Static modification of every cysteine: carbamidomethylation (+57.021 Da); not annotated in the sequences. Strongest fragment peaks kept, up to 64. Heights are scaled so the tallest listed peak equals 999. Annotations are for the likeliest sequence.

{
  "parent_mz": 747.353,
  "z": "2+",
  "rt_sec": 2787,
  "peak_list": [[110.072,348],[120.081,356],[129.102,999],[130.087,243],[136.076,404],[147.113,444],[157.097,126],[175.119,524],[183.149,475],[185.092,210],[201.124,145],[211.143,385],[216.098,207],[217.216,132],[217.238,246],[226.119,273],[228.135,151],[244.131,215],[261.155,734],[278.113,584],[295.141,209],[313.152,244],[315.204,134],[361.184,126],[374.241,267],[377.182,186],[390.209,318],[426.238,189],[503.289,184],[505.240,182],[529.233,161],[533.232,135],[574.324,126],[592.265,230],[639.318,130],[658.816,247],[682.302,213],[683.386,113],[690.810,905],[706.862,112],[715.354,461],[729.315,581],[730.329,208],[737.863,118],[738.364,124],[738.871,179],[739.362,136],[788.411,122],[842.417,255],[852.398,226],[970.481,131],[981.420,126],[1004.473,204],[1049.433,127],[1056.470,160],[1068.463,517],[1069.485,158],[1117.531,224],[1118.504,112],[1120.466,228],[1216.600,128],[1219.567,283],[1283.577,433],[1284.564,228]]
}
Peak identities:
- y1 +K, 147.113
- y2 +N, 261.155
- y3 +I, 374.241
- y4 +E, 503.289
- y5 +A, 574.324
- y7 +M(+15.99)M, 852.398
- y8 +E, 981.420
- y9 +S, 1068.463
- y11 +SQ, 1283.577
- y12(2+) +P, 690.810
- b2 +LP, 211.143
- b4 +SQ, 426.238
- b10, 1120.466
- y1-H2O, 129.102
- y1-NH3, 130.087
- y2-NH3, 244.131
- y9-CH4SO, 1004.473
- y11-CH4SO, 1219.567
- y12-CH4SO(2+), 658.816
- y12-NH3(2+), 682.302
- b10-CH4SO, 1056.470
- a2, 183.149
- precursor-CH4SO(2+), 715.354
- internal PSQ-H2O, 295.141
- internal PSQ, 313.152
Matches:
1) LPSQSEM(+15.99)MAEINK - 50%
2) LPSQSEMM(+15.99)AEINK - 45%
Too few site-determining ions to place the modification firmly.
From protein: Flavin-containing monooxygenase 5 (Fmo5, P97872)
Organism: Mus musculus
Observed mass: 1492.691 Da

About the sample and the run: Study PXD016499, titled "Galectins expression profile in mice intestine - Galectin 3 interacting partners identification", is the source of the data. Sample origin: Mus musculus. The sample: strain: C57BL/6; material: jejunum enterocytes. The proteins were cleaved with trypsin. Fragmentation: HCD.